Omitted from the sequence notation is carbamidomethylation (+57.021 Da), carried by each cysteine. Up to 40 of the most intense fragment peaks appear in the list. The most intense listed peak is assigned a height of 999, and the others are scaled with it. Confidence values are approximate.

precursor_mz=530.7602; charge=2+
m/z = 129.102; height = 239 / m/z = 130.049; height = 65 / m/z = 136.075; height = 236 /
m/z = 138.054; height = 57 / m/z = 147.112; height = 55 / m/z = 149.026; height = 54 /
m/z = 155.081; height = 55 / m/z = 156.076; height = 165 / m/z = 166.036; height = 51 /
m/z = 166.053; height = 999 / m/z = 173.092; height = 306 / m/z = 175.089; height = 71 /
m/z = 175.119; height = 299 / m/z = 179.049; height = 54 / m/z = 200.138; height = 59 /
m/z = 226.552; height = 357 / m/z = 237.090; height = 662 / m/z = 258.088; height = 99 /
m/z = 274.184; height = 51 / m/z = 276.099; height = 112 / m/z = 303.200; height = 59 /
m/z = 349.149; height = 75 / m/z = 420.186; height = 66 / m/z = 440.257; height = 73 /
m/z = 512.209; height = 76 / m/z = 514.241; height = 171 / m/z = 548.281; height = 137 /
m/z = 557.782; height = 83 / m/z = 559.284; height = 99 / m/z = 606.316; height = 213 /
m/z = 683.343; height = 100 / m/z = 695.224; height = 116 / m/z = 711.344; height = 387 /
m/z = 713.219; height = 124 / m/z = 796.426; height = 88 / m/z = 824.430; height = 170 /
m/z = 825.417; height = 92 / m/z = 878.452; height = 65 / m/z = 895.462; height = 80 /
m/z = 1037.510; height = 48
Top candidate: KAYGGAYIAM[+15.9949]
Match confidence: high, 99%
Close rivals: none found
PTMs: oxidation on M10
Elemental formula: C48H73N11O14S
Theoretical neutral mass: 1059.5059 Da
Error: -0.1 ppm
Source protein: Methylmalonyl-CoA carboxyltransferase (CBS1_05640, A0AAE5XBQ1)
Location: 400-409
Taxon: Fervidobacterium changbaicum
Residues whose order the peaks leave open: K1-A2, Y3-A6
Ions assigned: Imm-Y = 136.08, y1 = 166.05, y2-CH4SO = 173.09, b2 = 200.14, y2 = 237.09, internal AYGG = 349.15, b6 = 548.28, b7 = 711.34, b8 = 824.43, b9 = 895.46

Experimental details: The sample originates from Fervidobacterium changbaicum. Experimental condition: strain: CBS-1; genome: CP026721. Proteolytic enzyme: trypsin. Mass spectrometer: Orbitrap Exploris 480.